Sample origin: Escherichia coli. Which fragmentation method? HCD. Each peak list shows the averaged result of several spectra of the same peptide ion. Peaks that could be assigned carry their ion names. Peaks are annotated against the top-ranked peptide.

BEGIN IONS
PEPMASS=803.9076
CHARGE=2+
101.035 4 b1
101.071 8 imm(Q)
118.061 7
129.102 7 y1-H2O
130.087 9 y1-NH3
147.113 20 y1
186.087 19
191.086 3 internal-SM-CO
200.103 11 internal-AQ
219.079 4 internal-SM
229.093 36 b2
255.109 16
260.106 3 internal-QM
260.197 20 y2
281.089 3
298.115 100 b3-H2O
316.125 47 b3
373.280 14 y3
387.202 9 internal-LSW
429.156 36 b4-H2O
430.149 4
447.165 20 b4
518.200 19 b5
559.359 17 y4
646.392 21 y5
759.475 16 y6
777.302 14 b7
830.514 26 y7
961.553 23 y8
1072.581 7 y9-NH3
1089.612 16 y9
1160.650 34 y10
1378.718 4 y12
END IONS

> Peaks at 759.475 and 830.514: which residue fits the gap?
A gap of 71.039 fits alanine (A), residue mass 71.037.

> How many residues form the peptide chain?
Number of residues: 14.

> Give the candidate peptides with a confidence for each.
[+43.0058]-GQSMAQMALSWLLK
Confidence: 99%

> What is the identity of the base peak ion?
The identity of the m/z 298.115 peak is b3-H2O: the first 3 residues (GQS), charge 1+ after loss of water.